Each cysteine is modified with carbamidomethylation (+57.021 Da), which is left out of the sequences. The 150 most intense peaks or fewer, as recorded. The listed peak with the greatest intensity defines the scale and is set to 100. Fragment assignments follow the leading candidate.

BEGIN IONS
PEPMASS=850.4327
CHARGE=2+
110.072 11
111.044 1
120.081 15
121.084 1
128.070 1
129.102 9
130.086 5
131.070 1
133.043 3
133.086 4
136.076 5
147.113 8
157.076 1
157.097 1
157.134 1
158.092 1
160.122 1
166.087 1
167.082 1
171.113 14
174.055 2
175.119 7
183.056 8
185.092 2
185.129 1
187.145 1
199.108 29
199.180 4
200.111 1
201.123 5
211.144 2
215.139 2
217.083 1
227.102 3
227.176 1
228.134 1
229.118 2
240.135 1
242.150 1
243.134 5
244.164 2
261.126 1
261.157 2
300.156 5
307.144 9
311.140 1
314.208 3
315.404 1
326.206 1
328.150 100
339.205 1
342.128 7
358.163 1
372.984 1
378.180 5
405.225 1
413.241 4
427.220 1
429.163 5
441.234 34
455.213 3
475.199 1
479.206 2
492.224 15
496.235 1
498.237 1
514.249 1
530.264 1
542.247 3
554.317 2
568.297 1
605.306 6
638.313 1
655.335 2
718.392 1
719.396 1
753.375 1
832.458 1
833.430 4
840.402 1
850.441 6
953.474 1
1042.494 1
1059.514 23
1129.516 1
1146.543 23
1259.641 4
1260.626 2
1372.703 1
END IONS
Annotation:
  147.11 y1
  307.14 y2
  378.18 y3
  492.22 y4
  605.31 y5
  718.39 y6
  1059.51 y9
  530.26 y9 2+
  1146.54 y10
  1259.64 y11
  1372.70 y12
  199.11 b2
  328.15 b3
  441.23 b4
  554.32 b5
  129.10 y1-H2O
  130.09 y1-NH3
  475.20 y4-NH3
  1042.49 y9-NH3
  1129.52 y10-NH3
  171.11 a2
  300.16 a3
  413.24 a4
  157.10 int SP-CO
  167.08 int SP-H2O
  185.09 int SP
  199.18 int LI-CO
  201.12 int IS
  215.14 int LE-CO
  227.10 int PE
  227.18 int LI
  228.13 int LN
  229.12 int DL
  243.13 int LE
  314.21 int LIS
  342.13 int PED
  358.16 int EDL
  427.22 int ISPE
  429.16 int SPED
  455.21 int PEDL
  568.30 int PEDLL
  133.04 imm. C(cam)
  200.11 b2 isotope
Interpretation: [Formyl]-GLELISPEDLLNACK
Probability correct: 0.90
Precursor error: +0.6 ppm
Backbone bonds with an ion: 11 of 14
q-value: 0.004
Precursor neutral mass: 1698.851 Da
Residues whose order the peaks leave open: G1-L2, P7-D9

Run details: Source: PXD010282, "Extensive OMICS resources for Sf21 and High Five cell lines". Species in the dataset: Spodoptera frugiperda and Trichoplusia ni. Experimental condition: strain: Sf21; material: cells; extract: tryptic peptides, high pH reversed-phase prefractionated; method: MaxQuant Andromeda peak list, HCD FTMS. Digestion of the proteins employed trypsin. Fragments with a clear isotope pattern were recalculated as singly charged ions.